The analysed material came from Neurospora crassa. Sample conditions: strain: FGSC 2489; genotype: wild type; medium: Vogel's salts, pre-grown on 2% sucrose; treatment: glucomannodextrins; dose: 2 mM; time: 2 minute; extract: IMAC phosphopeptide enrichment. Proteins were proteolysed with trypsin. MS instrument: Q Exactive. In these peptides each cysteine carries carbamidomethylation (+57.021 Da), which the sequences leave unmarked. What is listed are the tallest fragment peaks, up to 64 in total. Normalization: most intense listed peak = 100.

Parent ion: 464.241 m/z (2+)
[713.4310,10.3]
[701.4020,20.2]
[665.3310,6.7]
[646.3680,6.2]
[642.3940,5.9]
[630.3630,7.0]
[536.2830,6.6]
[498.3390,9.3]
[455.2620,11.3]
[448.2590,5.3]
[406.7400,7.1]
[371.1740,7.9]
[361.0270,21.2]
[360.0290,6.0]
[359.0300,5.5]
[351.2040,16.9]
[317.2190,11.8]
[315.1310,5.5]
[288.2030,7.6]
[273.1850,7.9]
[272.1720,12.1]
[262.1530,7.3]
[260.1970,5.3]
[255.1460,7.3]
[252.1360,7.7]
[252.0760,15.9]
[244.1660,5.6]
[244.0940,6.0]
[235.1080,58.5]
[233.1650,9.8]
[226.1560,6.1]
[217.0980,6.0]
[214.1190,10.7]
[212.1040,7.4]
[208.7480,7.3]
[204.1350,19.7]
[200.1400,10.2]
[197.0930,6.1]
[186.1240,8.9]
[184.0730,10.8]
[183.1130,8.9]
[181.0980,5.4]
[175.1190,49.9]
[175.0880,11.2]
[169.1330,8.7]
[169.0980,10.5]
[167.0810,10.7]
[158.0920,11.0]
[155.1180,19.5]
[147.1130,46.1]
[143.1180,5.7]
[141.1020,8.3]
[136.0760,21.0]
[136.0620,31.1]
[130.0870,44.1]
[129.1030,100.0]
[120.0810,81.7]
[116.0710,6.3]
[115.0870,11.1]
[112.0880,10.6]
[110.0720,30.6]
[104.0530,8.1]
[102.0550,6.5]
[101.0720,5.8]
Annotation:
  147.1130 y_1
  260.1970 y_2
  317.2190 y_3
  448.2590 y_4
  200.1400 b_2
  129.1030 y_1-H2O
  130.0870 y_1-NH3
  630.3630 y_6-H3PO4
  701.4020 y_7-H3PO4
  351.2040 y_7-H3PO4 2+
  183.1130 b_2-NH3
  104.0530 immonium M
Shortlist:
1. KAS(ph)LMGLK - very high, 99%
Molecular formula: C37H71N10O13PS
Theoretical neutral mass: 926.4660 Da
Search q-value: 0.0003
Order taken from the database: K1-A2, S3-L4